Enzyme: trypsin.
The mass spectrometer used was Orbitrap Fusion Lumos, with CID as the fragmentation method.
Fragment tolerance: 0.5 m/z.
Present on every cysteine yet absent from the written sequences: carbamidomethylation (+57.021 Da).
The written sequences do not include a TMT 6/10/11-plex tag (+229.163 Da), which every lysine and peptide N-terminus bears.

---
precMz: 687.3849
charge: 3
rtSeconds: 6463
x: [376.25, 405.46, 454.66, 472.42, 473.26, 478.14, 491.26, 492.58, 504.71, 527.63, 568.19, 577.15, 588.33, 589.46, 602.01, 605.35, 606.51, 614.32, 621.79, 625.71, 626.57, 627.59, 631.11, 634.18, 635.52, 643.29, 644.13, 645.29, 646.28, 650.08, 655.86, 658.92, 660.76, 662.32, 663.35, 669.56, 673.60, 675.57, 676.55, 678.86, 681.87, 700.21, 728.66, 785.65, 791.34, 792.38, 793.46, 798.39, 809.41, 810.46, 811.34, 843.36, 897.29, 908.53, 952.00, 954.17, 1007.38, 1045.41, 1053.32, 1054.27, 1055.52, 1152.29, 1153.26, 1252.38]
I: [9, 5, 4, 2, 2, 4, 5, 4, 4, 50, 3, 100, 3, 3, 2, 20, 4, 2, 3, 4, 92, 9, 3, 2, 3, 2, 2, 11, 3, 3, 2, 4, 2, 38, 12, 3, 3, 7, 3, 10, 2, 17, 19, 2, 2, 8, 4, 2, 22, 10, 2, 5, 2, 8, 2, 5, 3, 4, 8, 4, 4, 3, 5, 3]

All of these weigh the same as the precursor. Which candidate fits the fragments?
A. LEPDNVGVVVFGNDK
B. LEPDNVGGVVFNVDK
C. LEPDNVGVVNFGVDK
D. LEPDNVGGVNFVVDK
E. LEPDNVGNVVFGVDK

It is A, LEPDNVGVVVFGNDK.

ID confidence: confident, 99%
Marked peaks: y1 = 376.25, y2-H2O = 473.26, y2 = 491.26, b8++ = 527.63, b9++ = 577.15, y3-NH3 = 588.33, y3 = 605.35, y3 isotope = 606.51, b10++ = 626.57, y4-NH3 = 645.29, y4-NH3 isotope = 646.28, y4 = 662.32, y4 isotope = 663.35, b11++ = 700.21, b12++ = 728.66, y5-NH3 = 792.38, y5-NH3 isotope = 793.46, b5 = 798.39, y5 = 809.41, y5 isotope = 810.46, y6 = 908.53